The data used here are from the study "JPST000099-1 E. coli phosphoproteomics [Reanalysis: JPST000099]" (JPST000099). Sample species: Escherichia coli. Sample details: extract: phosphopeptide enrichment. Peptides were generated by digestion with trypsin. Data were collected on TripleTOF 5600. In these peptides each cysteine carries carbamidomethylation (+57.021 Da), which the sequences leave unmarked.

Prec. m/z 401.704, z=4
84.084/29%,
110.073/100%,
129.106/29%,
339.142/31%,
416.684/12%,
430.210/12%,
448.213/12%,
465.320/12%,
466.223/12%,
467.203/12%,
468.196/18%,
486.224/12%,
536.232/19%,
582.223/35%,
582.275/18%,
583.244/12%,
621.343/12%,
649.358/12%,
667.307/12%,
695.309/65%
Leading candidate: GGHSGGEIHVGLGNANK [90%]
PTMs: none; Chemical formula: C66H106N24O23; Protein match: Cytosol non-specific dipeptidase (pepD, P15288); Protein positions: 213-229; Taxon: Escherichia coli
Ions assigned: 110.073 imm(H), 339.142 b(4), 416.684 b(9) 2+, 466.223 b(10) 2+, 486.224 y(5)-NH3, 582.223 b(7), 695.309 b(8)